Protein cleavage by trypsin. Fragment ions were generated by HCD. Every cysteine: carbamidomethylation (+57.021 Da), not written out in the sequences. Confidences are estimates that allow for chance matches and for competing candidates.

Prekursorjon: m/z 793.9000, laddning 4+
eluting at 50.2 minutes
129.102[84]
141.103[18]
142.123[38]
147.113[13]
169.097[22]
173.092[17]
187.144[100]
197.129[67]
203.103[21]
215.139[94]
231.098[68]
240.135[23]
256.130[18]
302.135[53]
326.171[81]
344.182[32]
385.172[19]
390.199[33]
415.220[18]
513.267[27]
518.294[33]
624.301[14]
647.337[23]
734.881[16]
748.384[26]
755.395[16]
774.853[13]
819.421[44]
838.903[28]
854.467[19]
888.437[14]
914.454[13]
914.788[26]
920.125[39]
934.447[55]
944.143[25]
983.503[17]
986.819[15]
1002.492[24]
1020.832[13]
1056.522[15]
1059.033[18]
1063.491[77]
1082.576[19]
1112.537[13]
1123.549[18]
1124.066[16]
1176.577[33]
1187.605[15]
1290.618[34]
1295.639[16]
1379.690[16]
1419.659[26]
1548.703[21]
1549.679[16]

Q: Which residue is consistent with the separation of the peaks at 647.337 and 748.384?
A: The gap comes to 101.047. The residue that fits is threonine (T), residue mass 101.048.

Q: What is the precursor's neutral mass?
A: 3171.571 Da, obtained as 4 × (m/z − 1.00728).

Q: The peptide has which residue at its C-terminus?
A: K = lysine.

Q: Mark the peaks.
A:
147.113 → y1
390.199 → y4
518.294 → y5
647.337 → y6
748.384 → y7
819.421 → y8
934.447 → y9
1063.491 → y10
1176.577 → y11
1290.618 → y12
1419.659 → y13
1548.703 → y14
774.853 → y14²⁺
838.903 → y15²⁺
888.437 → y16²⁺
1002.492 → y18²⁺
1059.033 → y19²⁺
1123.549 → y20²⁺
1187.605 → y21²⁺
1295.639 → y23²⁺
1379.690 → y25²⁺
920.125 → y25³⁺
986.819 → y27³⁺
215.139 → b2
344.182 → b3
415.220 → b4
1056.522 → b10
129.102 → y1-H2O
197.129 → b2-H2O
326.171 → b3-H2O
187.144 → a2
141.103 → internal AP-CO
169.097 → internal AP
173.092 → internal AT
203.103 → internal TE-CO
231.098 → internal TE
240.135 → internal APA
256.130 → internal PAS
302.135 → internal TEA
385.172 → internal PASE
513.267 → internal PASEK

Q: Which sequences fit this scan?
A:
1. ITEAPASEKEIVEVKEENIEDATEKGGEK	0.99

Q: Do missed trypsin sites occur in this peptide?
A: The count is 3, after K9, K15 and K25.